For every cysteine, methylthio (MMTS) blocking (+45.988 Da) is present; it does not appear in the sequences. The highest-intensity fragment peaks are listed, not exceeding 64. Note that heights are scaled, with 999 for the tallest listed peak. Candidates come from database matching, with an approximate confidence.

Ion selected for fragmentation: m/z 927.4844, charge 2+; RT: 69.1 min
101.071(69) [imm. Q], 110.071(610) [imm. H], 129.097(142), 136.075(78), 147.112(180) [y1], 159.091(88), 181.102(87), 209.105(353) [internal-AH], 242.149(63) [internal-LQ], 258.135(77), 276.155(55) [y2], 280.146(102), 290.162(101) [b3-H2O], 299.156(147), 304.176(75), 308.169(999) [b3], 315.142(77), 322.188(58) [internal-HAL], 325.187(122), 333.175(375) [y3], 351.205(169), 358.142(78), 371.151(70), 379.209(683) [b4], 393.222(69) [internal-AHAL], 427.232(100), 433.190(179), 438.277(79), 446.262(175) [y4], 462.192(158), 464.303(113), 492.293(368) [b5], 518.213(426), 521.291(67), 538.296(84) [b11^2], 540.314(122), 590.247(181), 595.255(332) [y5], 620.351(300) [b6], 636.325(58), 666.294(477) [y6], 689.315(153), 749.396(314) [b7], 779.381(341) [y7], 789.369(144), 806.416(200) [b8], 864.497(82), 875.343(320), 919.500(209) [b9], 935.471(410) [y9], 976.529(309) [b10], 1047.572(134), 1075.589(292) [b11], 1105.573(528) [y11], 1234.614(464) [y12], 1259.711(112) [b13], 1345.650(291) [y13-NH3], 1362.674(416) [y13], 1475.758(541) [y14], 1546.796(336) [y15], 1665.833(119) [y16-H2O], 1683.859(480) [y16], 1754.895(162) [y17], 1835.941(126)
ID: VAHALQEGLGVIACIGEK (prob. 99%)
Modified residues: only the fixed ones
Precursor mass error: +0.2 ppm
Intensity explained: 74%
Neutral mass: 1852.954 Da
Residues the ladder does not order: none

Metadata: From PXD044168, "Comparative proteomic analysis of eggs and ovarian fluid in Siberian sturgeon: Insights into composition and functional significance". The sample derives from Acipenser baerii. Proteolysis was carried out with trypsin. Source instrument: Orbitrap Exploris 480.